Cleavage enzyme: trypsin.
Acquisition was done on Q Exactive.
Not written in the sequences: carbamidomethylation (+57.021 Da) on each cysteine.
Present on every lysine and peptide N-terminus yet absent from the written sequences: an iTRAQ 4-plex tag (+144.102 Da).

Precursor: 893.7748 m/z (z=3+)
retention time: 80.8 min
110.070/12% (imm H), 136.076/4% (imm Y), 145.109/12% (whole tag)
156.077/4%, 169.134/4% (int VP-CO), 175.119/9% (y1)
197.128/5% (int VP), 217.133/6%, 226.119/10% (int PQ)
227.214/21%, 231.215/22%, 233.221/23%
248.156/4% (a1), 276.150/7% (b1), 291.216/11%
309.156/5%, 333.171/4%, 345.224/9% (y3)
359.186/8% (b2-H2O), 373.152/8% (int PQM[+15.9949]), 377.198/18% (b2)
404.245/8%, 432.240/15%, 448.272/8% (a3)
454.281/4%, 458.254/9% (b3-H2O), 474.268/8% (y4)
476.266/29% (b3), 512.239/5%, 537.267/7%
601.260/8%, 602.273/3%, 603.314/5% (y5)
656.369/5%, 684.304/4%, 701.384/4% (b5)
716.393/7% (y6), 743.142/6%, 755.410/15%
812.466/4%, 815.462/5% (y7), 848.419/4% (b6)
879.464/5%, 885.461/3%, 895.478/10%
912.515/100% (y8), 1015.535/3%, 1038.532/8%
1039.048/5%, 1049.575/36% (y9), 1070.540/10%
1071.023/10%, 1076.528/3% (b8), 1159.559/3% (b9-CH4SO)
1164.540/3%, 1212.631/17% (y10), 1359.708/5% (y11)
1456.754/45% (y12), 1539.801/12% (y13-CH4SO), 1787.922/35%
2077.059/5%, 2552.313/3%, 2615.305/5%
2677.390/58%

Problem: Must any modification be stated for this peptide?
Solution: Yes. Reportable: oxidation on M6 and oxidation on M9.

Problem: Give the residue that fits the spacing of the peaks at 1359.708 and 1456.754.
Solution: Observed difference: 97.046. Matching residue: proline (P). Residue mass: 97.053.

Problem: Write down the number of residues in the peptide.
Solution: A total of 21 residues.

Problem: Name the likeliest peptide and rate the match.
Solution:
#1 MTVPQM[+15.9949]LDM[+15.9949]PFYHPVIEEGLR (prob. 0.99)

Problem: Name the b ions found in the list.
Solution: b1, b2, b3, b5, b6 and b8.

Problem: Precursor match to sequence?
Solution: The calculated value is m/z 893.7749, and the resulting error is -0.1 ppm.

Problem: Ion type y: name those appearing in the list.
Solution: y1, y3, y4, y5, y6, y7, y8, y9, y10, y11 and y12.